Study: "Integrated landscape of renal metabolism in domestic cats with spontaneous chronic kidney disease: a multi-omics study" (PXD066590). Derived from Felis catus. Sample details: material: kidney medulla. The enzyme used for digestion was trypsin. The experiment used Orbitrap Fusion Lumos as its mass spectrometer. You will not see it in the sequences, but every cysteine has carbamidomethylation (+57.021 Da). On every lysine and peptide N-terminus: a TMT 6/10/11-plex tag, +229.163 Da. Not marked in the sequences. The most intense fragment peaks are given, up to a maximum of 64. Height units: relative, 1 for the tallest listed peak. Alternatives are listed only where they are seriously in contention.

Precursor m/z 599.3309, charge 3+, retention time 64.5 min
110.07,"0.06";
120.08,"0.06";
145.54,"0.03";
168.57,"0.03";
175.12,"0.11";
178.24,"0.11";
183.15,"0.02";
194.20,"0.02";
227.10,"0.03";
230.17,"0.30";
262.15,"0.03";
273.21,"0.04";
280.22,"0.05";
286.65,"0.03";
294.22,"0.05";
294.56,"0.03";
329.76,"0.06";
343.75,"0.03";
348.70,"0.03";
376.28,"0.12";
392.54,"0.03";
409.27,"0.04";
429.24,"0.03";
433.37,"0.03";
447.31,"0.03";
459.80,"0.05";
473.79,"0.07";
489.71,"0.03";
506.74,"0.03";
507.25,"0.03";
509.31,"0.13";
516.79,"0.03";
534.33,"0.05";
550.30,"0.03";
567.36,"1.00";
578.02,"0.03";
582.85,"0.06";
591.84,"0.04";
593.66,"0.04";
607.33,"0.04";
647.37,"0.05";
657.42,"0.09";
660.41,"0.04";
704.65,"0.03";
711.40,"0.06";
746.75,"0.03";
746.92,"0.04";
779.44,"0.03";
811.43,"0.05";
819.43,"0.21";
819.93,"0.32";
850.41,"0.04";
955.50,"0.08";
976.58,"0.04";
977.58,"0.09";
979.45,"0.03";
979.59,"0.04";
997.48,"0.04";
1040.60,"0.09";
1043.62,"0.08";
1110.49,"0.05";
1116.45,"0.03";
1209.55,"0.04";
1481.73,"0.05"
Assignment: KVMEAFEQAER (0.99)
PTMs: only the fixed ones | Calculated monoisotopic mass: 1794.9704 Da | Precursor mass error: +0.3 ppm | Cleavages seen: 10 of 10 | Source protein: 2-oxoisovalerate dehydrogenase subunit alpha (TMEM91, A0ABI7XAC1) | Residues: 488-498
Annotation:
120.08  Imm-F
175.12  y1
230.17  intact tag
294.22  b1^2
343.75  b2^2
409.27  b3^2
473.79  b4^2
509.31  b5^2
582.85  b6^2
593.66  precursor-17^3
647.37  b7^2
711.40  b8^2
746.92  b9^2
850.41  y7
979.45  y8
1110.49  y9
1209.55  y10